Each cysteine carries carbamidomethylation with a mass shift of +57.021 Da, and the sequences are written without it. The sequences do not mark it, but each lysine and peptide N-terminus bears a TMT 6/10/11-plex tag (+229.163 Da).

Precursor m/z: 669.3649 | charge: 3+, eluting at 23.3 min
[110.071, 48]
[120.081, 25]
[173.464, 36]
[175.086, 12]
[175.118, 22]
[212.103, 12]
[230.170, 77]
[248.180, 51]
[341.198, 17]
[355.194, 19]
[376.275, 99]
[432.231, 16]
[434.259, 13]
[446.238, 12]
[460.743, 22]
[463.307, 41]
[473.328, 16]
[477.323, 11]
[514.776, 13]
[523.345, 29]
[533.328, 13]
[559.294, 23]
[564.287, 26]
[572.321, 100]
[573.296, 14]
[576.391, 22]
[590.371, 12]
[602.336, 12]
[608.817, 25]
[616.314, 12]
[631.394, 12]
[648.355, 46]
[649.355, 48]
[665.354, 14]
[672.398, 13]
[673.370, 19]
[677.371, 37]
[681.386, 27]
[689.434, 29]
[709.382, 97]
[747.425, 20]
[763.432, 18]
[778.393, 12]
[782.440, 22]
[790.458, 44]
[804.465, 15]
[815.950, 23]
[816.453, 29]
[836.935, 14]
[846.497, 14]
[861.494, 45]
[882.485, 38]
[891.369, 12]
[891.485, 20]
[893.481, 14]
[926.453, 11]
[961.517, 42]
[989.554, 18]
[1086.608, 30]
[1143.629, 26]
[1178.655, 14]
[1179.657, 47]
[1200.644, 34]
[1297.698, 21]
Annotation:
b3 572.321
b4 709.382
intact tag 230.170
H immonium 110.071
y13 2+ 649.355
y8 861.494
y7 790.458
y6 677.371
y12 1200.644
y10 1086.608
a4 681.386
y5 564.287
y11 1143.629
b10 2+ 608.817
F immonium 120.081
y1 175.118
b7 2+ 460.743
y13 1297.698
b4 2+ 355.194
y9 989.554
b6 2+ 432.231
b9 2+ 573.296
b11 2+ 665.354
internal INFA 446.238
internal PGG 212.103
Match: LNDHPGGPQALINFAGR
ID confidence: near certain, 99%
Modified residues: only the fixed ones
Molecular formula: C86[13C]4H141N26[15N]O25
Share of listed intensity explained: 48%
Bond coverage: 11 of 16
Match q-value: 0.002
Organism: Chaetomium thermophilum
Precursor neutral mass: 2005.073 Da
Specificity: one end was not made by the enzyme
Order taken from the database: L1-D3, N13-G16

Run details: The origin of the sample is Thermochaetoides thermophila. Conditions of this sample: strain: CGMCC 3.17990; material: mycelium; medium: CCM medium; time: 3 days growth; temperature: 30, 50 and 55 °C mixed in one TMT set; fraction: 17. Digestion of the proteins employed trypsin. Instrument: Q Exactive Plus; fragmentation: HCD.